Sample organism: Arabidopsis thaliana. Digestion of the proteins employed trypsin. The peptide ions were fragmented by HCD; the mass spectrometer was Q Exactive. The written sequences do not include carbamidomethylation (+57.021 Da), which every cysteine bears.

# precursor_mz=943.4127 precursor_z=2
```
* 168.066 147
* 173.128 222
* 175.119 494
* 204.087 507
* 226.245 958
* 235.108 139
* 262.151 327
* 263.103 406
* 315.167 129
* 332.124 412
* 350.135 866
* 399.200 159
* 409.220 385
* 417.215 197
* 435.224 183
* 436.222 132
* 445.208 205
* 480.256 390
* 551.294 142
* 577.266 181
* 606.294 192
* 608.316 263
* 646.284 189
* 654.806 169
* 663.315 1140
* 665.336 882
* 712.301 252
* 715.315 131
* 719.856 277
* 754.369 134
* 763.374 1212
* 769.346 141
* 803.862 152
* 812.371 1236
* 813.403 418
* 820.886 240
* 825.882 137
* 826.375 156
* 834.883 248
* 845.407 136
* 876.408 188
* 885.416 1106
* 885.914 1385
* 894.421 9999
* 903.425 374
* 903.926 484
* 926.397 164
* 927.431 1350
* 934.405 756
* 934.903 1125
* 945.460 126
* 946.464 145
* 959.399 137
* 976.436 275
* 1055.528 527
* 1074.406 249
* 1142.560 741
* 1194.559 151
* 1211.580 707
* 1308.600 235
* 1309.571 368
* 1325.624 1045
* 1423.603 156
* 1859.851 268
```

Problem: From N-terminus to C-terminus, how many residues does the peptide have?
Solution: Number of residues: 17.

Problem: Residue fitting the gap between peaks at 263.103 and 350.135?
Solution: The gap is 87.032, which matches serine (S), residue mass 87.032.

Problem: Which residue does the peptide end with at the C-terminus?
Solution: Arginine, symbol R.

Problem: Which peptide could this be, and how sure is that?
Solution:
#1 FDSINS(+79.97)SKDFGGAAFSR (confidence 0.99)

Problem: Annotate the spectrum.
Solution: y1 = 175.12, y2 = 262.15, y3 = 409.22, y4 = 480.26, y5 = 551.29, y6 = 608.32, y7 = 665.34, y9 = 927.43, y10 = 1055.53, y11 = 1142.56, y13 = 1423.60, y13++ = 712.30, b2 = 263.10, b3 = 350.14, b5 = 577.27, b9 = 1074.41, y12-H3PO4 = 1211.58, y12-H3PO4++ = 606.29, y13-H3PO4 = 1325.62, y13-H3PO4++ = 663.32, y14-H3PO4++ = 719.86, y15-H3PO4++ = 763.37, y16-H3PO4++ = 820.89, b3-H2O = 332.12, b4-H2O = 445.21, b6-H3PO4 = 646.28, b9-H3PO4 = 976.44, a2 = 235.11, precursor-H3PO4++ = 894.42, precursor-H2O++ = 934.41, precursor-NH3++ = 934.90, int SIN = 315.17

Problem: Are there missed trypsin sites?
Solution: The peptide has 1, after K8.

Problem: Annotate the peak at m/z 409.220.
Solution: The ion at m/z 409.220 is y3, corresponding to the last 3 residues (FSR), charge 1+.

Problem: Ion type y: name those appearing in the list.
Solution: y1, y2, y3, y4, y5, y6, y7, y9, y10, y11 and y13.

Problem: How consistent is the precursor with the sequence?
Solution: A theoretical m/z of 943.4095 puts the error at +3.4 ppm.